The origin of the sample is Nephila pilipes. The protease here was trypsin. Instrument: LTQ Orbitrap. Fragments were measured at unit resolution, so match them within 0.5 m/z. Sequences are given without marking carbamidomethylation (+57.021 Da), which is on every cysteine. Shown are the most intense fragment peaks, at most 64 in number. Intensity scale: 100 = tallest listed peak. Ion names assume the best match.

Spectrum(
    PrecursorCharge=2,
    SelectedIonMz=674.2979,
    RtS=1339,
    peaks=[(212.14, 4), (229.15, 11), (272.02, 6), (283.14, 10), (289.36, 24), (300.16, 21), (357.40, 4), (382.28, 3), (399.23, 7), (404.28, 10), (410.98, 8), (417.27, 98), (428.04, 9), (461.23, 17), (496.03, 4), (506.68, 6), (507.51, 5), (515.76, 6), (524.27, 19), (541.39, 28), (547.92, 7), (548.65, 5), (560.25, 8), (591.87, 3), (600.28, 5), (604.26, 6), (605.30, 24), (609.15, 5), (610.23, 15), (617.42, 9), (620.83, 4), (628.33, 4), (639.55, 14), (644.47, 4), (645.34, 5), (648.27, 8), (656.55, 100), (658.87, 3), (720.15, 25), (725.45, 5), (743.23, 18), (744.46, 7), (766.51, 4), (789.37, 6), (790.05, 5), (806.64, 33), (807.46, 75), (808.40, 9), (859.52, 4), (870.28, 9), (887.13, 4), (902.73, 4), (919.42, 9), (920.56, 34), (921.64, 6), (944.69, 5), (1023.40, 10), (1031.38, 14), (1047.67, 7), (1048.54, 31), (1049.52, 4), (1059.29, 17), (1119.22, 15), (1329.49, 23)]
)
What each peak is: 289.36 y2 +NR, 404.28 y3 +N[Deamidated], 461.23 y4 +G, 605.30 y6 +GS, 720.15 y7 +D, 807.46 y8 +S, 920.56 y9 +L, 1048.54 y10 +Q, 560.25 y11^2+ +A, 617.42 y12^2+ +N, 229.15 b2 +NN, 300.16 b3 +A, 428.04 b4 +Q, 541.39 b5 +L, 628.33 b6 +S, 743.23 b7 +D, 944.69 b10 +GSG, 1059.29 b11 +N[Deamidated], 789.37 y8-18, 212.14 b2-17, 283.14 b3-17, 524.27 b5-17, 610.23 b6-18, 725.45 b7-18, 870.28 b9-17, 600.28 a6, 859.52 a9, 1031.38 y10-17 or a11, 808.40 y8 isotope, 921.64 y9 isotope, 1049.52 y10 isotope
Leading candidate: NNAQLSDGSGN[Deamidated]NR
Est. probability: 95%
Formula: C50H82N20O24
Share of listed intensity explained: 52%
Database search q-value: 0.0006
Protein: Uncharacterized protein (NCL1_33065, A0A8X6NLL6)
Protein positions: 670-682
Order not shown by the fragments: G8-S9, N12-R13